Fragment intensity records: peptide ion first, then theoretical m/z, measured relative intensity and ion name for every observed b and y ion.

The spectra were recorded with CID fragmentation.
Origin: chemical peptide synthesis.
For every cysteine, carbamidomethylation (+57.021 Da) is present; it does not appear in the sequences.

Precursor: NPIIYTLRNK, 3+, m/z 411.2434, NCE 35
212.103 <12> b2
316.198 <12> y5++
325.187 <12> b3
397.730 <69> y6++
454.272 <62> y7++
510.814 <88> y8++
543.309 <12> b9++
559.340 <100> y9++

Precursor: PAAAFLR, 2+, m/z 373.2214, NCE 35
169.097 <31> b2
175.119 <3> y1
240.134 <12> b3
288.203 <3> y2
311.171 <7> b4
435.271 <15> y3
458.240 <2> b5
506.309 <22> y4
571.324 <2> b6
577.346 <100> y5
648.383 <32> y6

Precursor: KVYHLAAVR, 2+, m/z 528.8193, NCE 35
175.119 <28> y1
228.171 <8> b2
265.176 <2> y5++
274.187 <5> y2
333.706 <20> y6++
345.224 <11> y3
391.234 <12> b3
392.229 <4> b7++
415.238 <70> y7++
416.262 <57> y4
441.763 <5> b8++
464.772 <75> y8++
641.377 <21> b5
666.405 <53> y6
712.414 <9> b6
783.451 <4> b7
829.468 <100> y7
882.520 <19> b8
928.536 <33> y8